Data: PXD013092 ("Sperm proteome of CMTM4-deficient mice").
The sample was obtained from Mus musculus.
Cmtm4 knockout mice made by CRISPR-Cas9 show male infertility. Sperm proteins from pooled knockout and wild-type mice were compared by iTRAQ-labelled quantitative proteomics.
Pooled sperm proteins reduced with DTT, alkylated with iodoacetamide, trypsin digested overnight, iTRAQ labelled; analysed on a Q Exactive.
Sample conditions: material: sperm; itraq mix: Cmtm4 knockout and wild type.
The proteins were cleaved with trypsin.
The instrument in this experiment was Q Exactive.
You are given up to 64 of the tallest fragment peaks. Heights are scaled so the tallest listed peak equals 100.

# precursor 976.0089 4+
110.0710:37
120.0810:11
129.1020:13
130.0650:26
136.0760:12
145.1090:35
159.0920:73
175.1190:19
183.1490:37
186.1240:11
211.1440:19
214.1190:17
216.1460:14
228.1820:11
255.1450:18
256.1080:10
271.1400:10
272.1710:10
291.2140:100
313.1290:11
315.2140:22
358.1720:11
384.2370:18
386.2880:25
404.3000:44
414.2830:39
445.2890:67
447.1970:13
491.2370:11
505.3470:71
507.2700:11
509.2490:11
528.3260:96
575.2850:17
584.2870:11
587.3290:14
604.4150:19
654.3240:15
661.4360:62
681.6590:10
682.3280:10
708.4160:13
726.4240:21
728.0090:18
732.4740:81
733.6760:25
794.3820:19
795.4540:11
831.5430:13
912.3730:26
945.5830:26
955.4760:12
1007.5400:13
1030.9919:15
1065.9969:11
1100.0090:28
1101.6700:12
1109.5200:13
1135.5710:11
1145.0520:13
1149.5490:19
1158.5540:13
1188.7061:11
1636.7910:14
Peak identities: no ion series assigned
Leading candidate: none found
Precursor neutral mass: 3900.006 Da